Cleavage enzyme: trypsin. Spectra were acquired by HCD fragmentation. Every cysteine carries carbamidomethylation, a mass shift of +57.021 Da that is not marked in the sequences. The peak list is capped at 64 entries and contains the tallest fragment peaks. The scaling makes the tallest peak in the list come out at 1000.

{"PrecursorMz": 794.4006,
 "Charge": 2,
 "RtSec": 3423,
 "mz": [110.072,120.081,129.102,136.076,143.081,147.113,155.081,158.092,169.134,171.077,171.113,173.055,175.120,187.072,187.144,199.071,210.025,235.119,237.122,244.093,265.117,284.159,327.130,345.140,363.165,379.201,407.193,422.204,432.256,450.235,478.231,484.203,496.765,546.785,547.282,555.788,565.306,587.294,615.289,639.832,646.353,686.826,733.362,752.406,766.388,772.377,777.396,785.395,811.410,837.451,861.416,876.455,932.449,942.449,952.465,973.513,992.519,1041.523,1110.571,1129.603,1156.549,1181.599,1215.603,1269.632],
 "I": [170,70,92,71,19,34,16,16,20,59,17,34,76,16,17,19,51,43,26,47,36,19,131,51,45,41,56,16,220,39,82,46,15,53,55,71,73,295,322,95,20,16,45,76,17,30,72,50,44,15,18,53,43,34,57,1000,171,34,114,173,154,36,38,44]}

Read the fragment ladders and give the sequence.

The precursor m/z of 794.4006 at charge 2+ translates to a neutral mass of 1586.787 Da.

In the y series, reading runs from the C-terminus and begins at water plus a proton (19.018):
y1 175.120: +156.102 = R
y? 432.256: +257.136 = possibly A + W, or E + K, or R + T (order not shown)
y? 547.282: +115.026 = D
y? 646.353: +99.071 = V
y? 777.396: +131.043 = M
y? 876.455: +99.059 = V
y? 973.513: +97.058 = P
y? 1110.571: +137.058 = H
y? 1181.599: +71.028 = A
Subtract the last y ion from the whole peptide (MH+): 406.19 = a gap that this step does not resolve

From the N-terminus, the b series, with one proton (1.007) as its origin:
b? 407.193: +406.186 = a gap that this step does not resolve
b? 478.231: +71.038 = A
b? 615.289: +137.058 = H
b? 811.410: +196.121 = possibly P + V (order not shown)
b? 942.449: +131.039 = M
b? 1041.523: +99.074 = V
b? 1156.549: +115.026 = D
b? 1269.632: +113.083 = L/I
Remainder from the last b ion to MH+ minus water: 300.15 = a gap that this step does not resolve

The complement of y 175.120 lies 144.05 from b 1269.632: possibly G + S (order not shown)

Putting the steps together: <gap 406.186>AHPVMVDL<gap 144.05>R. This is not a full sequence. L = Leu or Ile.

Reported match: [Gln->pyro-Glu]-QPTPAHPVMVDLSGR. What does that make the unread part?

406.186 = [Gln->pyro-Glu]-QPTP (calculated 406.185)
144.05 = SG (calculated 144.053)
The whole peptide comes to 1586.788 Da, against 1586.787 measured.

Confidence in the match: very high, 99%
Interpreted peaks: 110.072 H immonium | 158.092 y_1-NH3 | 175.120 y_1 | 235.119 int(HP) | 407.193 b_4 | 432.256 y_4 | 450.235 a_5 | 478.231 b_5 | 546.785 y_10-H2O++ | 547.282 y_5 | 555.788 y_10++ | 587.294 a_6 | 615.289 b_6 | 639.832 y_12++ | 646.353 y_6 | 777.396 y_7 | 785.395 prec-H2O++ | 811.410 b_8 | 876.455 y_8 | 942.449 b_9 | 973.513 y_9 | 1041.523 b_10 | 1110.571 y_10 | 1156.549 b_11 | 1181.599 y_11 | 1269.632 b_12